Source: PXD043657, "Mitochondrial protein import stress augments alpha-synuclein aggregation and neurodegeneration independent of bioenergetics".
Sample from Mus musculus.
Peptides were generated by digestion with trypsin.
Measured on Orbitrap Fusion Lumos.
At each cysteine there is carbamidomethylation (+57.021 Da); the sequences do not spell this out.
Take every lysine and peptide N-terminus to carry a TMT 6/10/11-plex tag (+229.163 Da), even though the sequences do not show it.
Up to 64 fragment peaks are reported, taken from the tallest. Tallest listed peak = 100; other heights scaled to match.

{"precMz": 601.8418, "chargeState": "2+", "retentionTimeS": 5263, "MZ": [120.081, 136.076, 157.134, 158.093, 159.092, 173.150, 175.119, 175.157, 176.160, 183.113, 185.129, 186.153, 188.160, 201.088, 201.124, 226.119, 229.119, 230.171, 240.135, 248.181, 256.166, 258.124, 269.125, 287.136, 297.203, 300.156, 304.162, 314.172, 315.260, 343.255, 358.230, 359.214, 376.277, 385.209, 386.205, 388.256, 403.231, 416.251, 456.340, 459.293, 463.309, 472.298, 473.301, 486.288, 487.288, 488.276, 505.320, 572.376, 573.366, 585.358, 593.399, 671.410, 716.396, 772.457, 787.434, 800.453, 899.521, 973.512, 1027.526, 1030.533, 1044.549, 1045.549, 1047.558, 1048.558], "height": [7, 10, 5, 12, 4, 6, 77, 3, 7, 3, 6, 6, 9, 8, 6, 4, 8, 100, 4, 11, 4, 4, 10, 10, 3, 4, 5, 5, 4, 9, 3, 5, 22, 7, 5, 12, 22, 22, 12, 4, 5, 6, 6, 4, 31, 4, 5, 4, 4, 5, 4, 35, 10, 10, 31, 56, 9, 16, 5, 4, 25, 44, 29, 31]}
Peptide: WALAEVER
Conf.: almost certain
Formula: C52[13C]4H88N13[15N]O15 | Explained intensity: 60% | Cleavages seen: 6 of 7 | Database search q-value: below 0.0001 | Observed mass: 1201.669 Da | Order taken from the database: L3-A4
What each peak is: 175.119 [y1], 304.162 [y2], 403.231 [y3], 716.396 [y6], 787.434 [y7], 416.251 [b1], 487.288 [b2], 671.410 [b4], 800.453 [b5], 899.521 [b6], 158.093 [y1-NH3], 287.136 [y2-NH3], 386.205 [y3-NH3], 258.124 [y4-NH3^2+], 388.256 [a1], 459.293 [a2], 572.376 [a3], 772.457 [a5], 157.134 [internal-AL-CO], 185.129 [internal-AL], 201.088 [internal-AE], 201.124 [internal-EV-CO], 229.119 [internal-EV], 256.166 [internal-ALA], 300.156 [internal-AEV], 314.172 [internal-LAE], 385.209 [internal-ALAE], 159.092 [imm W], 230.171 [intact tag]